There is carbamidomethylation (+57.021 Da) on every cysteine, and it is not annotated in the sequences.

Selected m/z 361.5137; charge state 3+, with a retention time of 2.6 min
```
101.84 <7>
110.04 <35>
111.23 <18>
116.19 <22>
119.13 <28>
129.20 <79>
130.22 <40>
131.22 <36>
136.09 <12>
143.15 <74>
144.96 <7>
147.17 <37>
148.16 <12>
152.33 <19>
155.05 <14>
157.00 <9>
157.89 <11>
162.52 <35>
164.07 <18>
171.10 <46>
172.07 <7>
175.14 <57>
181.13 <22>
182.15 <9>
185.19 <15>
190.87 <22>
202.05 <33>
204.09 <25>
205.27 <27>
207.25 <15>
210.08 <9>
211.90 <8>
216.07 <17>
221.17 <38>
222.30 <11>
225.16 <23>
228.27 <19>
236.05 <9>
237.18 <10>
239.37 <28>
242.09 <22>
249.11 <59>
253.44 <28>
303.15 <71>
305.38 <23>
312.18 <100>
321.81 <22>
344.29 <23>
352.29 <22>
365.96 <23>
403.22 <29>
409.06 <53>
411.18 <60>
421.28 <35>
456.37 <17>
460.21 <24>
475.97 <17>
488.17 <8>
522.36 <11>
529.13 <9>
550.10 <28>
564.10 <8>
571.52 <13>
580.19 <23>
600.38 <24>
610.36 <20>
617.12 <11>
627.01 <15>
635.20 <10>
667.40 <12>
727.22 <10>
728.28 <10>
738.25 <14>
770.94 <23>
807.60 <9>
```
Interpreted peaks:
175.14  y1
312.18  y2
409.06  y3
610.36  y6
667.40  y7
738.25  y8
171.10  b2
237.18  b6^2
143.15  a2
110.04  H immonium
Rank 1: GLSSAGGGSPHR, 0.80
Measured neutral mass: 1081.519 Da

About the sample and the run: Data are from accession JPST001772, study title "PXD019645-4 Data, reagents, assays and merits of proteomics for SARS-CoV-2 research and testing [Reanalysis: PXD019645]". Digestion enzyme: trypsin. Spectra were acquired on Orbitrap Fusion Lumos. The fragment scans are low resolution (about ±0.5 m/z).